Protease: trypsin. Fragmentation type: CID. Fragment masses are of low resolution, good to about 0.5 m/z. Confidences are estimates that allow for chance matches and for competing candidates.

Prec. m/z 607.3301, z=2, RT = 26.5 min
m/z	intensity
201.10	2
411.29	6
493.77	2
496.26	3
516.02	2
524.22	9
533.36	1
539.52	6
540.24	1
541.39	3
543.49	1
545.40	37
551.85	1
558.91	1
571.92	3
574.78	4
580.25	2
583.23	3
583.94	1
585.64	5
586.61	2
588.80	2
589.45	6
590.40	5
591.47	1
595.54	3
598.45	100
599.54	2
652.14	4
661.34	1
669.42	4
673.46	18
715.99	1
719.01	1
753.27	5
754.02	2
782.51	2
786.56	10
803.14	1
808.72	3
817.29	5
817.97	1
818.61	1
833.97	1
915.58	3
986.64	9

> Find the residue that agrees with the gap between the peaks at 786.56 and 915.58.
For a gap of 129.02, the match is glutamate (E), with residue mass 129.04.

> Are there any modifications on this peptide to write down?
None.

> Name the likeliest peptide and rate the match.
1. QVAEIQPSSVR (0.99)

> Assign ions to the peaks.
y5	545.40
y6	673.46
y7	786.56
y8	915.58
y9	986.64
b5	541.39
b6	669.42
b4-NH3	411.29
b5-NH3	524.22
precursor-H2O^2	598.45

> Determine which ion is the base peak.
The ion at m/z 598.45 is precursor-H2O^2, corresponding to the whole peptide after loss of water.